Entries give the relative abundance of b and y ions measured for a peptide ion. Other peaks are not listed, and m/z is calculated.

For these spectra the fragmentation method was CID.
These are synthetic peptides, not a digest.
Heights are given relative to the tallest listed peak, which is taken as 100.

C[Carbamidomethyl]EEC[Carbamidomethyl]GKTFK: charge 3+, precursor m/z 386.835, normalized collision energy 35
147.11 / 19 "y1"
262.17 / 24 "y4++"
290.08 / 24 "b2"
290.68 / 24 "y5++"
294.18 / 10 "y2"
370.69 / 81 "y6++"
382.64 / 14 "b6++"
395.23 / 33 "y3"
419.12 / 19 "b3"
433.16 / 14 "b7++"
435.21 / 100 "y7++"
499.73 / 38 "y8++"
506.70 / 33 "b8++"
523.32 / 14 "y4"
580.35 / 10 "y5"

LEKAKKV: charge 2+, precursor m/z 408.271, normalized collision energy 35
243.13 / 32 "b2"
246.18 / 18 "y2"
287.21 / 22 "y5++"
349.73 / 100 "b6++"
351.73 / 10 "y6++"
371.23 / 5 "b3"
374.28 / 6 "y3"
442.27 / 13 "b4"
445.31 / 21 "y4"
570.36 / 16 "b5"
573.41 / 76 "y5"
698.46 / 7 "b6"
702.45 / 10 "y6"

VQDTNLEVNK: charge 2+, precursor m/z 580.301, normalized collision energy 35
228.13 / 21 "b2"
261.16 / 8 "y2"
343.16 / 7 "b3"
360.22 / 10 "y3"
444.21 / 4 "b4"
489.27 / 14 "y4"
530.77 / 15 "y9++"
558.25 / 3 "b5"
602.35 / 6 "y5"
671.34 / 6 "b6"
716.39 / 8 "y6"
800.38 / 6 "b7"
817.44 / 14 "y7"
899.45 / 6 "b8"
932.47 / 100 "y8"
1013.49 / 3 "b9"
1060.53 / 1 "y9"

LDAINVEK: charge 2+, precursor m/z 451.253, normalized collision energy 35
147.11 / 2 "y1"
229.12 / 44 "b2"
276.16 / 4 "y2"
300.16 / 13 "b3"
301.68 / 1 "y5++"
337.20 / 2 "y6++"
375.22 / 3 "y3"
413.24 / 5 "b4"
489.27 / 39 "y4"
527.28 / 1 "b5"
602.35 / 22 "y5"
626.35 / 2 "b6"
673.39 / 100 "y6"
755.39 / 4 "b7"
788.41 / 23 "y7"

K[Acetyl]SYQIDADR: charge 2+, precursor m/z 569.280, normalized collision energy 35
175.12 / 7 "y1"
258.14 / 29 "b2"
290.15 / 9 "y2"
361.18 / 29 "y3"
421.21 / 31 "b3"
440.71 / 4 "y7++"
476.21 / 83 "y4"
484.23 / 2 "y8++"
549.27 / 30 "b4"
589.29 / 66 "y5"
662.35 / 28 "b5"
717.35 / 52 "y6"
777.38 / 15 "b6"
848.41 / 5 "b7"
880.42 / 100 "y7"
963.44 / 9 "b8"
967.45 / 22 "y8"

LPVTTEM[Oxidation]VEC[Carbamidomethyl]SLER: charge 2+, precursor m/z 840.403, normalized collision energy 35
304.16 / 6 "y2"
310.21 / 10 "b3"
411.26 / 8 "b4"
417.25 / 6 "y3"
504.28 / 21 "y4"
512.31 / 4 "b5"
635.28 / 2 "y10++"
641.35 / 17 "b6"
664.31 / 48 "y5"
685.80 / 8 "y11++"
735.33 / 10 "y12++"
783.86 / 100 "y13++"
788.39 / 10 "b7"
793.35 / 69 "y6"
887.45 / 17 "b8"
892.42 / 40 "y7"
1016.50 / 17 "b9"
1039.45 / 48 "y8"
1168.50 / 50 "y9"
1176.53 / 6 "b10"
1263.56 / 2 "b11"
1269.54 / 48 "y10"
1370.59 / 73 "y11"
1376.64 / 4 "b12"
1469.66 / 19 "y12"
1505.69 / 6 "b13"

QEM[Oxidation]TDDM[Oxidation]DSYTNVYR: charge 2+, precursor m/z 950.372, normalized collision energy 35
338.18 / 57 "y2"
437.25 / 30 "y3"
551.29 / 63 "y4"
621.22 / 7 "b5"
652.34 / 100 "y5"
736.25 / 7 "b6"
748.30 / 7 "y12++"
815.40 / 50 "y6"
821.82 / 30 "y13++"
883.28 / 7 "b7"
886.34 / 10 "y14++"
902.44 / 63 "y7"
998.31 / 10 "b8"
1017.46 / 43 "y8"
1085.34 / 7 "b9"
1164.50 / 47 "y9"
1248.40 / 10 "b10"
1279.53 / 60 "y10"
1349.45 / 7 "b11"
1394.55 / 30 "y11"
1463.49 / 7 "b12"
1495.60 / 30 "y12"
1562.56 / 10 "b13"
1642.64 / 10 "y13"
1725.63 / 7 "b14"

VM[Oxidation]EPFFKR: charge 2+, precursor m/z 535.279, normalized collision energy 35
175.12 / 10 "y1"
247.11 / 13 "b2"
299.18 / 1 "y4++"
303.21 / 6 "y2"
347.71 / 6 "y5++"
376.15 / 26 "b3"
412.23 / 4 "y6++"
448.22 / 5 "b7++"
450.28 / 9 "y3"
473.21 / 2 "b4"
485.74 / 39 "y7++"
597.35 / 4 "y4"
620.27 / 2 "b5"
694.40 / 100 "y5"
767.34 / 6 "b6"
823.45 / 68 "y6"
895.44 / 5 "b7"

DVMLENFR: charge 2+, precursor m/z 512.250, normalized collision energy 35
175.12 / 5 "y1"
215.10 / 35 "b2"
322.19 / 9 "y2"
339.68 / 3 "y5++"
346.14 / 38 "b3"
405.20 / 95 "y6++"
436.23 / 39 "y3"
454.74 / 10 "y7++"
459.23 / 41 "b4"
565.27 / 76 "y4"
588.27 / 21 "b5"
678.36 / 71 "y5"
702.31 / 8 "b6"
809.40 / 100 "y6"
849.38 / 4 "b7"

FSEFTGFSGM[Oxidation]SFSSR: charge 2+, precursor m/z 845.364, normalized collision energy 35
262.15 / 8 "y2"
349.18 / 18 "y3"
364.15 / 13 "b3"
496.25 / 10 "y4"
511.22 / 26 "b4"
583.28 / 33 "y5"
612.27 / 10 "b5"
663.79 / 10 "y12++"
669.29 / 10 "b6"
728.31 / 18 "y13++"
730.32 / 56 "y6"
771.83 / 28 "y14++"
787.34 / 51 "y7"
816.36 / 28 "b7"
874.37 / 100 "y8"
903.39 / 8 "b8"
960.41 / 44 "b9"
1021.44 / 31 "y9"
1078.46 / 97 "y10"
1107.45 / 5 "b10"
1179.51 / 69 "y11"
1194.48 / 5 "b11"
1326.58 / 21 "y12"
1341.55 / 21 "b12"
1428.58 / 8 "b13"
1515.61 / 5 "b14"
1542.65 / 5 "y14"

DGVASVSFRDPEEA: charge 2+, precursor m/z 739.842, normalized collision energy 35
219.10 / 2 "y2"
272.12 / 11 "b3"
343.16 / 9 "b4"
348.14 / 1 "y3"
430.19 / 7 "b5"
445.19 / 25 "y4"
460.24 / 2 "b9++"
517.75 / 1 "b10++"
525.25 / 41 "y9++"
529.26 / 13 "b6"
560.22 / 38 "y5"
566.28 / 3 "b11++"
568.76 / 4 "y10++"
604.28 / 22 "y11++"
616.29 / 12 "b7"
630.80 / 12 "b12++"
653.82 / 7 "y12++"
682.33 / 22 "y13++"
695.32 / 96 "b13++"
716.32 / 35 "y6"
763.36 / 7 "b8"
863.39 / 33 "y7"
919.46 / 60 "b9"
950.42 / 100 "y8"
1034.49 / 52 "b10"
1049.49 / 21 "y9"
1131.54 / 2 "b11"
1136.52 / 25 "y10"
1207.56 / 15 "y11"
1260.59 / 19 "b12"

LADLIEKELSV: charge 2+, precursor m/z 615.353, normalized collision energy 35
185.13 / 3 "b2"
205.12 / 32 "y2"
300.16 / 22 "b3"
318.20 / 5 "y3"
409.24 / 3 "y7++"
413.24 / 30 "b4"
447.24 / 4 "y4"
456.76 / 4 "b8++"
465.78 / 2 "y8++"
513.30 / 16 "b9++"
523.29 / 3 "y9++"
526.32 / 49 "b5"
556.81 / 100 "b10++"
558.81 / 3 "y10++"
575.34 / 28 "y5"
655.37 / 24 "b6"
704.38 / 76 "y6"
783.46 / 6 "b7"
817.47 / 38 "y7"
912.50 / 19 "b8"
930.55 / 6 "y8"
1025.59 / 99 "b9"
1045.58 / 15 "y9"
1112.62 / 20 "b10"

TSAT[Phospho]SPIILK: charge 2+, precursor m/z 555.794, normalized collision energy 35
189.09 / 20 "b2"
260.20 / 50 "y2"
292.21 / 1 "y5++"
335.73 / 2 "y6++"
373.28 / 41 "y3"
426.24 / 6 "y7++"
441.14 / 13 "b4"
461.75 / 100 "y8++"
486.36 / 9 "y4"
505.27 / 51 "y9++"
528.17 / 33 "b5"
583.42 / 80 "y5"
625.22 / 2 "b6"
670.45 / 89 "y6"
738.31 / 11 "b7"
851.46 / 37 "y7"
922.50 / 65 "y8"
964.48 / 14 "b9"
1009.53 / 5 "y9"